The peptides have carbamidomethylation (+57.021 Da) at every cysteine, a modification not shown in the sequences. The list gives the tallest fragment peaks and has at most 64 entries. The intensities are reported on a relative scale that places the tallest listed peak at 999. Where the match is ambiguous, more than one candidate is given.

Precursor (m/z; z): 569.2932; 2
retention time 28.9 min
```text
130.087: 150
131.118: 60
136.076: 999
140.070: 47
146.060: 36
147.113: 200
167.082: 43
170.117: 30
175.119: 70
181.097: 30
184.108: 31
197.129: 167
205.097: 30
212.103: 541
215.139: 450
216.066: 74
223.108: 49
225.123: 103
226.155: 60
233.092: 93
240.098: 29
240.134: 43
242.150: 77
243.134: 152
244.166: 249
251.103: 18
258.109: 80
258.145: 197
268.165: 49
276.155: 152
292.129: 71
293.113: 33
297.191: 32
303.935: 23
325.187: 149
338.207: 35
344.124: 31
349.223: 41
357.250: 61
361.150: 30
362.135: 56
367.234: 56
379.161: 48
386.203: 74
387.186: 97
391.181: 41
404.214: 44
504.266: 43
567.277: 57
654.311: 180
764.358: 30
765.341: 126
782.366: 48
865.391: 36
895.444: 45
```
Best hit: ELLQSYQEK (99%)
PTMs: none
Chemical formula: C50H80N12O18
Theoretical neutral mass: 1136.5714 Da
Precursor error: +0.4 ppm
Protein match: Clusterin (CLU, Q29482)
Residues: 343-351
Taxon: Equus caballus
Measured neutral mass: 1136.572 Da
Peptide ends: one end was not made by the enzyme
Fragment assignments: {"y1-17": 130.087, "Imm-Y": 136.076, "y1": 147.113, "a2": 215.139, "internal SY-28": 223.108, "b2-18": 225.123, "internal SY-18": 233.092, "internal QE-18": 240.098, "internal LQ": 242.150, "b2": 243.134, "internal SY": 251.103, "internal QE": 258.109, "y2-18": 258.145, "y2": 276.155, "internal YQ": 292.129, "b3-18": 338.207, "internal QSY-18": 361.150, "internal QSY": 379.161, "y3-18": 386.203, "y3-17": 387.186, "y3": 404.214, "y4": 567.277, "y5": 654.311, "y6-18": 764.358, "y6-17": 765.341, "y6": 782.366, "y7": 895.444}

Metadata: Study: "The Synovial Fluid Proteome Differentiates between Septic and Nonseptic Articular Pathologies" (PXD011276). Sample: Equus caballus. Conditions of this sample: material: synovial fluid; health: osteochondrosis; extract: ProteoMiner low-abundance protein enrichment, on-bead tryptic digest. Digestion enzyme: trypsin. Acquired on Q Exactive.